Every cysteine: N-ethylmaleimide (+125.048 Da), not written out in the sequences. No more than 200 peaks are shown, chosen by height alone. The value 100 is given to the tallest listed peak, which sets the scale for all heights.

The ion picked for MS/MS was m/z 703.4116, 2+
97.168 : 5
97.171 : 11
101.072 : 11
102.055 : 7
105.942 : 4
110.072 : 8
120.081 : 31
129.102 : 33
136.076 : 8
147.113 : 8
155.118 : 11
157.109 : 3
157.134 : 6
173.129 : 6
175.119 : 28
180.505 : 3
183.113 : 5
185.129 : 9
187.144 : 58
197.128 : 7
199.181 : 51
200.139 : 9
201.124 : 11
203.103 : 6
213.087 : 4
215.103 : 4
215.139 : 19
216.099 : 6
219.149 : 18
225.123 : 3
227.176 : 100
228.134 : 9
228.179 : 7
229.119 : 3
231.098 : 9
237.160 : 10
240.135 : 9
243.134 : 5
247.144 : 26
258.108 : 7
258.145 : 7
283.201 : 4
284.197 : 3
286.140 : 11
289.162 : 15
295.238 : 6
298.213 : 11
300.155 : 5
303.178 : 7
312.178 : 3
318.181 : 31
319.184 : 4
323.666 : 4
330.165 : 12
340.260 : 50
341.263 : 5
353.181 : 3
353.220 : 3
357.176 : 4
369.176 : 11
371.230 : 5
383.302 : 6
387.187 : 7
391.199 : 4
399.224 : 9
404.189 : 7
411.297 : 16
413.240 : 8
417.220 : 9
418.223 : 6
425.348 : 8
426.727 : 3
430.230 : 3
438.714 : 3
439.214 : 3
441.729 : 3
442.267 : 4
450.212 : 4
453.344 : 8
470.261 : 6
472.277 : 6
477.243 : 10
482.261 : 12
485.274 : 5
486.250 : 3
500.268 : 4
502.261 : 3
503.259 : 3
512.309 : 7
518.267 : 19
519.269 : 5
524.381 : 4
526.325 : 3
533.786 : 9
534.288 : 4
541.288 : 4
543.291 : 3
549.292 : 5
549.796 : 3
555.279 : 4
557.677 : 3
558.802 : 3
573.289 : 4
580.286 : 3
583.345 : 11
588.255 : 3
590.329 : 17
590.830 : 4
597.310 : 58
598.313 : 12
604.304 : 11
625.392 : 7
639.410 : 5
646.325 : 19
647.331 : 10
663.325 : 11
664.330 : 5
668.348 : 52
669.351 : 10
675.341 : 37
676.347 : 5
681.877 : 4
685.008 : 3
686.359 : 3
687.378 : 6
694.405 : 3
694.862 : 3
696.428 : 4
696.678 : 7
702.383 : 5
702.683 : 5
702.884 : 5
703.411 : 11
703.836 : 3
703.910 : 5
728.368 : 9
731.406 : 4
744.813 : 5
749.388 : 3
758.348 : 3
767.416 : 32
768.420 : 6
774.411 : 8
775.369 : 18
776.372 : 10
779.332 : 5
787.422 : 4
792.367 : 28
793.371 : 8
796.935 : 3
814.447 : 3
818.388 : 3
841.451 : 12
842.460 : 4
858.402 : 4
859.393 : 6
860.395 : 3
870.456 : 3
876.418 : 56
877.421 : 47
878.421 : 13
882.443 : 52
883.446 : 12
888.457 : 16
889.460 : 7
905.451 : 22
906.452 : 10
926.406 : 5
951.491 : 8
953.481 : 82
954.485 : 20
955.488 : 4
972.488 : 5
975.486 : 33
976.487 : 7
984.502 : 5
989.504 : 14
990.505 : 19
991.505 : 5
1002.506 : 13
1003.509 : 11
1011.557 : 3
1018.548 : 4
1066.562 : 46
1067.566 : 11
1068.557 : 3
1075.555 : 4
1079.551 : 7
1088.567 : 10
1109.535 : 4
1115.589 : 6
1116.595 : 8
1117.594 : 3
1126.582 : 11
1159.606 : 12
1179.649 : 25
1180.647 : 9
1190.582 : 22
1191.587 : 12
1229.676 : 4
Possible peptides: {"LIILADVAPTSHR": 0.99}
Molecular formula: C63H108N18O18
Monoisotopic mass: 1404.8089 Da
Error: -0.2 ppm
Share of listed intensity explained: 38%
Taxon: Drosophila melanogaster
Labelled peaks: [(227.18, "b2"), (953.48, "y9"), (597.31, "y5"), (882.44, "y8"), (668.35, "y6"), (199.18, "a2"), (340.26, "b3"), (1066.56, "y10"), (767.42, "y7"), (175.12, "y1"), (1179.65, "y11"), (954.49, "y9 isotope"), (590.33, "y11^2+"), (411.30, "int(IILA)"), (883.45, "y8 isotope"), (598.31, "y5 isotope"), (703.41, "p^2+"), (1067.57, "y10 isotope"), (286.14, "int(ADV)"), (298.21, "int(ILA)"), (669.35, "y6 isotope"), (477.24, "y9^2+"), (533.79, "y10^2+"), (399.22, "int(LADV)"), (1180.65, "y11 isotope"), (413.24, "int(ILAD)"), (425.35, "a4"), (110.07, "immonium H"), (453.34, "b4"), (228.18, "b2 isotope"), (768.42, "y7 isotope"), (703.91, "p^2+ isotope"), (639.41, "b6"), (341.26, "b3 isotope"), (300.16, "int(LAD)"), (524.38, "b5"), (357.18, "int(ADVA)"), (534.29, "y10^2+ isotope"), (590.83, "y11^2+ isotope"), (955.49, "y9 2nd isotope"), (580.29, "y5-17"), (312.18, "y2"), (157.11, "y1-18"), (441.73, "y8^2+"), (694.41, "p-18^2+")]

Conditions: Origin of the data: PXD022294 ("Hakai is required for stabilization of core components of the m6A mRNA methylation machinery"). Biological source: Drosophila melanogaster. Recorded for this sample: strain: S2R+; material: cells; genotype: control knockdown (lacZ dsRNA). Cleaved with trypsin. Acquisition details: instrument Q Exactive Plus, fragmentation HCD.